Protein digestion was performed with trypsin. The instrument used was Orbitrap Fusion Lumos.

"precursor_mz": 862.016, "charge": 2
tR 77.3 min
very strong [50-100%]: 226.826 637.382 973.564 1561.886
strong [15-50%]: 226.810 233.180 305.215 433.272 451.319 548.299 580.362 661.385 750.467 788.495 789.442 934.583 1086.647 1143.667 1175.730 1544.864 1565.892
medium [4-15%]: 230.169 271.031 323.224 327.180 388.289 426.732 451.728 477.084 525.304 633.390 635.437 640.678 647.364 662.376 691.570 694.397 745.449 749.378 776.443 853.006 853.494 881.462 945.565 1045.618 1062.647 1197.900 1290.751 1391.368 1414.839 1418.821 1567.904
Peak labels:
m/z 580.362: y2 +K(tmtpro)E
m/z 637.382: y3 +G
m/z 750.467: y4 +L
m/z 934.583: y6 +AL
m/z 1062.647: y7 +Q
m/z 1175.730: y8 +L
m/z 1290.751: y9 +D
m/z 433.272: b1 +(tmtpro)-Q
m/z 548.299: b2 +D
m/z 661.385: b3 +L
m/z 789.442: b4 +Q
m/z 973.564: b6 +AL
m/z 1086.647: b7 +L
m/z 1143.667: b8 +G
m/z 788.495: b9++ +K(tmtpro)
m/z 1045.618: y7-NH3
m/z 633.390: a3
m/z 945.565: a6
m/z 853.006: prec-H2O++
m/z 853.494: prec-NH3++
m/z 305.215: whole tag
Top candidate: (tmtpro)-QDLQALLGK(tmtpro)E (0.99)
Mods: a TMTpro tag on the N-terminus and a TMTpro tag on K9; Share of listed intensity explained: 53%; Measured neutral mass: 1722.017 Da